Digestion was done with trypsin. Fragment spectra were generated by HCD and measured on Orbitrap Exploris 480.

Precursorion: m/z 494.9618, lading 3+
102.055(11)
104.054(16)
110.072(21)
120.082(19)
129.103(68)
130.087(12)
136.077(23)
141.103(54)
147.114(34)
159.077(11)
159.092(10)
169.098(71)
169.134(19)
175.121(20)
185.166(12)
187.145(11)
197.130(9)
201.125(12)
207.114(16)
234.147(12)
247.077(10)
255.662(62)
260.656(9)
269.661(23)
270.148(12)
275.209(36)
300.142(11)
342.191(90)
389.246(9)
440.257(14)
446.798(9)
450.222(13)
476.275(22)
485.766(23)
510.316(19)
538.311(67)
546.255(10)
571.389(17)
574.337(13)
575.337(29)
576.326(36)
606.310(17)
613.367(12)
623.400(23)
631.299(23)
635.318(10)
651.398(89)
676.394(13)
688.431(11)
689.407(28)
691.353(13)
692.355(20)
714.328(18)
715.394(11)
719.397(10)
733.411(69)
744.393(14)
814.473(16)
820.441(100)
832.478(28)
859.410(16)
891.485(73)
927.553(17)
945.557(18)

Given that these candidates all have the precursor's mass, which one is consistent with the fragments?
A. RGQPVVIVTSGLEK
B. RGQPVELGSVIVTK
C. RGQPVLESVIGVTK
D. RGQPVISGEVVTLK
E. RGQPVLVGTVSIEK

Choice E, RGQPVLVGTVSIEK. In terms of matched b and y ions, the counts are 7 for A, 5 for B, 7 for C, 8 for D and 12 for E.

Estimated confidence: 0.99
Matched peaks: [(102.055, "E immonium"), (129.103, "y1-H2O"), (130.087, "y1-NH3"), (147.114, "y1"), (260.656, "b5-H2O++"), (269.661, "b5++"), (342.191, "b3"), (389.246, "y3"), (476.275, "y4"), (510.316, "a5"), (538.311, "b5"), (575.337, "y5"), (623.400, "a6"), (651.398, "b6"), (676.394, "y6"), (715.394, "y7-H2O"), (733.411, "y7"), (814.473, "y8-H2O"), (832.478, "y8"), (927.553, "y9-H2O"), (945.557, "y9")]